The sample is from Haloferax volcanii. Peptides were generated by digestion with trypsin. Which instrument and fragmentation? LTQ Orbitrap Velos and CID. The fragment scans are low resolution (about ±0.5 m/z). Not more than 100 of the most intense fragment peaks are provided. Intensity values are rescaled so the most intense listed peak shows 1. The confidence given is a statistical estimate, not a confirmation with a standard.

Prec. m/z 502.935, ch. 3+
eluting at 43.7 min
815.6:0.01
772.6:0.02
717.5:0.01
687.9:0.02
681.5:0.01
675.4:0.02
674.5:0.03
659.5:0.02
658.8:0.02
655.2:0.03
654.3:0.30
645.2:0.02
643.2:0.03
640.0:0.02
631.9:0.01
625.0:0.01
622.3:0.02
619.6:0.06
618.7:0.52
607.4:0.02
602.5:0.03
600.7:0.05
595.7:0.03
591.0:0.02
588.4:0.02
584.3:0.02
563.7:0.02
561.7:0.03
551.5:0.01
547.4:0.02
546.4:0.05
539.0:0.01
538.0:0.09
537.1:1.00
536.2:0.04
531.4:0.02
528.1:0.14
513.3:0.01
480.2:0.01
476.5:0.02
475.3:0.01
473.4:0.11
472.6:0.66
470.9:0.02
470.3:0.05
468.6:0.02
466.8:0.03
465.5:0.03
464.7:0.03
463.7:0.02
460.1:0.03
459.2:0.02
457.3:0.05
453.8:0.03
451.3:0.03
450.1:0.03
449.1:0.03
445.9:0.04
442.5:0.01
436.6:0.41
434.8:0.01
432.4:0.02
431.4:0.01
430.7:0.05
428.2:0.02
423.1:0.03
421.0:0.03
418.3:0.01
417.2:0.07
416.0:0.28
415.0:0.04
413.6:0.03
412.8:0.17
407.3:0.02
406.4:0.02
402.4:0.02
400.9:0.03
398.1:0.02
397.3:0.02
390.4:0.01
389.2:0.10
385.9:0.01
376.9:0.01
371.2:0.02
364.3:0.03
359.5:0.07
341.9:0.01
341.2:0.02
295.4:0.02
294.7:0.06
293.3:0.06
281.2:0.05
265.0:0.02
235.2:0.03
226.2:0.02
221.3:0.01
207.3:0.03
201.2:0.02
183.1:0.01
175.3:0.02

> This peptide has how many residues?
12 residues.

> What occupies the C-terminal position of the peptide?
R = arginine.

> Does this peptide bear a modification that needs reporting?
Negative.

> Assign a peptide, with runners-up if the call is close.
EAAYEIIERKER
Assignment confidence: confident

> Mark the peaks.
588.4: y4; 416.0: y6^2+; 472.6: y7^2+; 537.1: y8^2+; 618.7: y9^2+; 412.8: y9^3+; 654.3: y10^2+; 436.6: y10^3+; 528.1: y8-H2O^2+ or y8-NH3^2+

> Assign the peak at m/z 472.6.
The peak at m/z 472.6 belongs to y7^2+, i.e. the last 7 residues (IIERKER), charge 2+.

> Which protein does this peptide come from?
L-lactate dehydrogenase (JK351_05490, A0A8T5CVU0), residues 224 to 235; the same sequence is also encoded elsewhere (other genes: 1).